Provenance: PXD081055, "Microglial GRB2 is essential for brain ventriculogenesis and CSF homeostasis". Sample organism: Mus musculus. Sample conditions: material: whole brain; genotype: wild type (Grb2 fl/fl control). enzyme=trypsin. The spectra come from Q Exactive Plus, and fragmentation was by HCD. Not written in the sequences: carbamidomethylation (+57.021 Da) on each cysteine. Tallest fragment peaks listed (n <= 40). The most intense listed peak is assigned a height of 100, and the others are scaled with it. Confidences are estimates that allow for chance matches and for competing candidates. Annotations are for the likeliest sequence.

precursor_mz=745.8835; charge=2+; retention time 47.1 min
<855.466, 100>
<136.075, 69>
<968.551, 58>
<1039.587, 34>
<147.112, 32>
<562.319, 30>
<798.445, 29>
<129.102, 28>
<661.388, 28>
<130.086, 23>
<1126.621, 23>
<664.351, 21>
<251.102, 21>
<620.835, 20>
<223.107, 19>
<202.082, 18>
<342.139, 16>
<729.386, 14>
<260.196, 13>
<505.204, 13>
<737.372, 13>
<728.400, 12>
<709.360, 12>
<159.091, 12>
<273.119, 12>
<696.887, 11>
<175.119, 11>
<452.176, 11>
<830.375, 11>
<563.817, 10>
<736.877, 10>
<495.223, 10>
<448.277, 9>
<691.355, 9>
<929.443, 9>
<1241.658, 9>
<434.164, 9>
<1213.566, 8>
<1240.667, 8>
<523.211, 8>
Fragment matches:
| m/z | ion |
|---|---|
| 147.112 | y1 +K |
| 260.196 | y2 +I |
| 448.277 | y4 +ST |
| 562.319 | y5 +N |
| 661.388 | y6 +V |
| 798.445 | y7 +H |
| 855.466 | y8 +G |
| 968.551 | y9 +L |
| 1039.587 | y10 +A |
| 1126.621 | y11 +S |
| 563.817 | y11^2+ |
| 1240.667 | y12 +N |
| 620.835 | y12^2+ |
| 664.351 | y13^2+ +S |
| 251.102 | b2 +YS |
| 452.176 | b4 +NS |
| 523.211 | b5 +A |
| 830.375 | b8 +LGH |
| 929.443 | b9 +V |
| 129.102 | y1-H2O |
| 130.086 | y1-NH3 |
| 434.164 | b4-H2O |
| 505.204 | b5-H2O |
| 1213.566 | b12-H2O |
| 223.107 | a2 |
| 736.877 | precursor-H2O^2+ |
| 737.372 | precursor-NH3^2+ |
| 202.082 | SN internal |
| 273.119 | NSA internal |
| 136.075 | imm Y |
Proposed sequence: YSNSALGHVNSTIK (99%)
Molecular formula: C64H103N19O22
Bond coverage: 12 of 13
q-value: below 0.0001
Neutral mass: 1489.752 Da
Order not fixed by the main ion series: S11-T12